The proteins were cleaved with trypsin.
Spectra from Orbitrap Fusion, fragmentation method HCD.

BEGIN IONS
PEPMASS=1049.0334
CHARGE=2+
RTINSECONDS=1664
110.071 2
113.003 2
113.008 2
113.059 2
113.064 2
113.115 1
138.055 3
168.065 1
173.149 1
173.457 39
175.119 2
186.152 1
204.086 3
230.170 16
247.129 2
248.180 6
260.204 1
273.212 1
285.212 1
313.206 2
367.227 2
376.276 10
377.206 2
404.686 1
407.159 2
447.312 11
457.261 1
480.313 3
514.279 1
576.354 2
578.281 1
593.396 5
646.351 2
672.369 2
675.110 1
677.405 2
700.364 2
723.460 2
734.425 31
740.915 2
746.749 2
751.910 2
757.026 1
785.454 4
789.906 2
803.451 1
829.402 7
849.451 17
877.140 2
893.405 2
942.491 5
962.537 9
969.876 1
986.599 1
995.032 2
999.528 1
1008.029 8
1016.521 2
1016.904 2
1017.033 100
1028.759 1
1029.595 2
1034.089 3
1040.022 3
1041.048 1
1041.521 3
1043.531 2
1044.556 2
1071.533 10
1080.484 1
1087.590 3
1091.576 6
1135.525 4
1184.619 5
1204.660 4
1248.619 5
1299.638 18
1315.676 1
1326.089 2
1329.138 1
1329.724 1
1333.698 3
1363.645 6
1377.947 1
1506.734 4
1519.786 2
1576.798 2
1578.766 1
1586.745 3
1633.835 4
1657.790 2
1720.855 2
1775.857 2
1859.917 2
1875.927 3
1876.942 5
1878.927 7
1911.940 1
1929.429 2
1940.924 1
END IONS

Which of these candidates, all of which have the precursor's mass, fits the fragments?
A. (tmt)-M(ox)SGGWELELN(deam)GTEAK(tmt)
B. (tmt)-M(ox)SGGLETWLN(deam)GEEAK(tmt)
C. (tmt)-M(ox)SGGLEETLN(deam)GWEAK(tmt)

Best fit: A
Looking at matched b and y ions, we get 20 for A, 9 for B and 9 for C.

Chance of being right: 99%
Explained peaks: 1017.033 (parent-CH4SO++), 734.425 (y5), 1299.638 (b10-CH4SO), 849.451 (y6), 230.170 (cleaved tag), 447.312 (y2), 376.276 (y1), 1071.533 (b8-CH4SO), 962.537 (y7), 829.402 (b6-CH4SO), 1091.576 (y8), 1363.645 (b10), 1184.619 (b9-CH4SO), 942.491 (b7-CH4SO), 1248.619 (b9), 1204.660 (y9), 1135.525 (b8), 1633.835 (y13), 1040.022 (parent-H2O++), 1333.698 (y10), 1586.745 (b13-CH4SO), 700.364 (b5-CH4SO), 1720.855 (y14), 893.405 (b6), 377.206 (b1), 576.354 (y3), 677.405 (y4), 1657.790 (b14-CH4SO), 1576.798 (y12), 1519.786 (y11), 1315.676 (y10-H2O), 457.261 (b3-CH4SO), 578.281 (b4), 514.279 (b4-CH4SO)